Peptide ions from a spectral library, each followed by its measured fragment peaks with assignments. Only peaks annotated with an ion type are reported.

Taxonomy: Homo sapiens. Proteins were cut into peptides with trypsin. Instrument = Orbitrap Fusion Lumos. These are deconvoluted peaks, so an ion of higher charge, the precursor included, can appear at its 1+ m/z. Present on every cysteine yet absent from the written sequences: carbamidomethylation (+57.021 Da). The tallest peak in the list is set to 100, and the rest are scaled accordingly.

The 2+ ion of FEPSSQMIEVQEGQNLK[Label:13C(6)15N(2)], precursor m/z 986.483
1695.847  100.0 <y15>
1598.797  11.9 <y14>
1424.742  11.3 <y12>
1407.706  8.0 <y12-17>
1296.673  20.8 <y11>
1165.634  35.0 <y10>
1052.551  33.5 <y9>
923.504  16.8 <y8>
824.438  9.2 <y7>
696.375  13.3 <y6>
531.222  8.4 <internal-PSSQM>
400.183  14.1 <internal-PSSQ>
Estimated probability: 0.99

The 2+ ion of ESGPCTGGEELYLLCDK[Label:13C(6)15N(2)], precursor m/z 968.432
1662.763  43.7 <y14>
1405.675  56.0 <y12>
1304.629  100.0 <y11>
1247.603  15.0 <y10>
1061.537  12.4 <y8>
932.500  12.6 <y7>
860.393  20.1 <y15^2>
819.416  19.6 <y6>
656.356  22.3 <y5>
543.270  38.2 <y4>
430.185  30.3 <y3>
270.153  15.5 <y2>
Estimated probability: 0.99